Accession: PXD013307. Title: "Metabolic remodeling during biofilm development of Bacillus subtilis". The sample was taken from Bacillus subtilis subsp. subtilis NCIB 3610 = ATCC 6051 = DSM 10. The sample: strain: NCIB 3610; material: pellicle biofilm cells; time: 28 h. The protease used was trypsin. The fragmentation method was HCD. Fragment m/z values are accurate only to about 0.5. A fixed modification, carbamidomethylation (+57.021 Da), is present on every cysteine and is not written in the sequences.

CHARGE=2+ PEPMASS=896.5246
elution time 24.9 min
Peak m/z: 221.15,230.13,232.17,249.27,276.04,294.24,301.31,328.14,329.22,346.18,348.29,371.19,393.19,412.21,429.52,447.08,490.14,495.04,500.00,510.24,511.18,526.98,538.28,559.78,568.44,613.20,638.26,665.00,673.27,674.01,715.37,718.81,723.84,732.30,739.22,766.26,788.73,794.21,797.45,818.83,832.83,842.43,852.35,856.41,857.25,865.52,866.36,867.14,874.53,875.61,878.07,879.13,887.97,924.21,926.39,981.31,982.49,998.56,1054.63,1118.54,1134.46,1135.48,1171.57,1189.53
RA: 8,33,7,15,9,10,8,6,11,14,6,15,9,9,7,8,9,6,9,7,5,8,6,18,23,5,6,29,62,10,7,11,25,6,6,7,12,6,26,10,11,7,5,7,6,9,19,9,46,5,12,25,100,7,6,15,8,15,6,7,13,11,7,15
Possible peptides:
  VVFTPLHGTANKPVRR (good, 90%)
Modified residues: none
Chemical formula: C81H134N26O20
Monoisotopic mass: 1791.0268 Da
Share of listed intensity explained: 37%
Backbone bonds with an ion: 5 of 15
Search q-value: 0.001
Organism: Bacillus subtilis
Fragment matches: 328.14 -> b3-H2O+, 346.18 -> b3+, 412.21 -> y3-H2O+, 447.08 -> b4+, 500.00 -> y9++, 510.24 -> y4-NH3+, 568.44 -> y10++, 638.26 -> y5-NH3+, 673.27 -> y12++, 723.84 -> y13++, 797.45 -> y14++, 887.97 -> precursor-H2O++, 998.56 -> y9+, 1118.54 -> y10-NH3+